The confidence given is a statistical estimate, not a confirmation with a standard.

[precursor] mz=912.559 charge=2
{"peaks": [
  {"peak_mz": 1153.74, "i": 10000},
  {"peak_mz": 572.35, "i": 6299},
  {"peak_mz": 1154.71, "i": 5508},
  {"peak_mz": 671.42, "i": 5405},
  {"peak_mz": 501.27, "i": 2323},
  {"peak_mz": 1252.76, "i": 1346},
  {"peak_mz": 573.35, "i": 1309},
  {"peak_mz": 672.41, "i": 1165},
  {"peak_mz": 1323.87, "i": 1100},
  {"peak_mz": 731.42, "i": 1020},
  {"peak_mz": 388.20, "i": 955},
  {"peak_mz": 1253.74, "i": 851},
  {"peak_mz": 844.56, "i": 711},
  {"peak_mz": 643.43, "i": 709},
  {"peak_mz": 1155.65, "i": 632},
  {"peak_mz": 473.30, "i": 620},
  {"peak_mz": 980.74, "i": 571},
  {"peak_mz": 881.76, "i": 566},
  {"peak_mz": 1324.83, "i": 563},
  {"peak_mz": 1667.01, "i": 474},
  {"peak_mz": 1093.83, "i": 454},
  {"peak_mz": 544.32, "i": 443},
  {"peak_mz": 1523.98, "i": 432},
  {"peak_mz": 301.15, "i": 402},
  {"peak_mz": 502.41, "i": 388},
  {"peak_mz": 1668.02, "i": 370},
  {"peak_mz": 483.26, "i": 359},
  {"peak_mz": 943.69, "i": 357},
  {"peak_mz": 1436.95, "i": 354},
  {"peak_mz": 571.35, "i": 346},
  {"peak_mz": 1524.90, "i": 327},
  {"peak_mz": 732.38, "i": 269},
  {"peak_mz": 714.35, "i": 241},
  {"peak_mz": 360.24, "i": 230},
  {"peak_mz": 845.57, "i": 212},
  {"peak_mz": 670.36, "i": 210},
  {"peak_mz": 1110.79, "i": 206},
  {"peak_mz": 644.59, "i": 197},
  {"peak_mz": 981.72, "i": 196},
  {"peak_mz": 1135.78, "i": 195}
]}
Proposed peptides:
#1 [TMT6plex]-ASLAVPIVLPITSGTR, firm
Mods: a TMT 6/10/11-plex tag on the N-terminus | Calculated monoisotopic mass: 1823.1083 Da | Matched intensity: 95% | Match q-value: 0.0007 | From protein: Inorganic diphosphatase (PECAL_1P26600, A0A8J2S9I4) | Location: 493-508 | Protein's organism: Pelagomonas calceolata | Stretches of unproven order: P6-I7, P10-R16
Assignments: 301.15 [b1]; 360.24 [a2]; 388.20 [b2]; 473.30 [a3]; 483.26 [b3-H2O]; 501.27 [b3]; 502.41 [b3 isotope]; 544.32 [a4]; 572.35 [b4]; 573.35 [b4 isotope]; 643.43 [a5]; 671.42 [b5]; 672.41 [b5 isotope]; 714.35 [y7-NH3]; 731.42 [y7]; 732.38 [y7 isotope]; 844.56 [y8]; 845.57 [y8 isotope]; 881.76 [b7]; 943.69 [y9]; 980.74 [b8]; 981.72 [b8 isotope]; 1093.83 [b9]; 1135.78 [y11-H2O]; 1153.74 [y11]; 1154.71 [y11 isotope]; 1252.76 [y12]; 1253.74 [y12 isotope]; 1323.87 [y13]; 1324.83 [y13 isotope]; 1436.95 [y14]; 1523.98 [y15]; 1524.90 [y15 isotope]

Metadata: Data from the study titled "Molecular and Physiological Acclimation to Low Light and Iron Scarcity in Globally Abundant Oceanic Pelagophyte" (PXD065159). The sample material stems from Pelagomonas calceolata. Experimental condition: strain: CCMP1756; material: cells; medium: Aquil synthetic seawater; mixed conditions: iron replete, deplete and resupply at high and low light, day and night, plus pooled reference; fraction: 3. Enzymatic digestion was performed using trypsin. Which instrument and fragmentation? LTQ Orbitrap Velos and CID. Fragments were measured at unit resolution, so match them within 0.5 m/z.